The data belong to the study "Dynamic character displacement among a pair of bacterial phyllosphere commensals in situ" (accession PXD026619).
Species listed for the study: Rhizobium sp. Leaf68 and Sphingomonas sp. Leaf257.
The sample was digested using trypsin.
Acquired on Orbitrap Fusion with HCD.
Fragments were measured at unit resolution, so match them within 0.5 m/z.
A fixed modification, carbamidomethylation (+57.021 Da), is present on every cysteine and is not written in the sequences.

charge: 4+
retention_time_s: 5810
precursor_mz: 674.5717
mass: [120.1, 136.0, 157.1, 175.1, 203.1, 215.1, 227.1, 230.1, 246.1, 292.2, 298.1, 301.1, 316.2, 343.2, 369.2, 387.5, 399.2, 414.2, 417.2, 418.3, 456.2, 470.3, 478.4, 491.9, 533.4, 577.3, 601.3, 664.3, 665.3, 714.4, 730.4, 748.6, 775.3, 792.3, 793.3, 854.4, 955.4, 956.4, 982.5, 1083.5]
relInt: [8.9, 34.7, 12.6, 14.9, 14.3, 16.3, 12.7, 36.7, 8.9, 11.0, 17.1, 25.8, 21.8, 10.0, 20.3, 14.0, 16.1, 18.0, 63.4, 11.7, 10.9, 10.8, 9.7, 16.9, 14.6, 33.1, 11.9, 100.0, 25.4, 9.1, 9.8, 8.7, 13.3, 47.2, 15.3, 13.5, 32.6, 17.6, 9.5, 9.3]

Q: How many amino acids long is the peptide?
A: A total of 25 residues.

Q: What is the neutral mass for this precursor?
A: The expression (m/z − 1.00728) × 4 evaluates to 2694.258 Da.

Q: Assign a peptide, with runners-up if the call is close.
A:
* SDITPEAASILDNAITQYQSCGNAR: very strong

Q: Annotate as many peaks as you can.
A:
- 136.0: Imm-Y
- 157.1: y1-H2O+
- 175.1: y1+
- 203.1: b2+
- 246.1: y2+
- 298.1: b3-H2O+
- 316.2: b3+
- 343.2: y3-NH3+
- 399.2: b4-H2O+ or y4-H2O+
- 417.2: y4+ or b4+
- 478.4: y8++
- 577.3: y5+
- 664.3: y6+
- 665.3: y6+ isotope
- 714.4: b7+
- 775.3: y7-NH3+
- 792.3: y7+
- 793.3: y7+ isotope
- 854.4: b9-H2O+
- 955.4: y8+
- 956.4: y8+ isotope
- 982.5: y18-H2O++
- 1083.5: y9+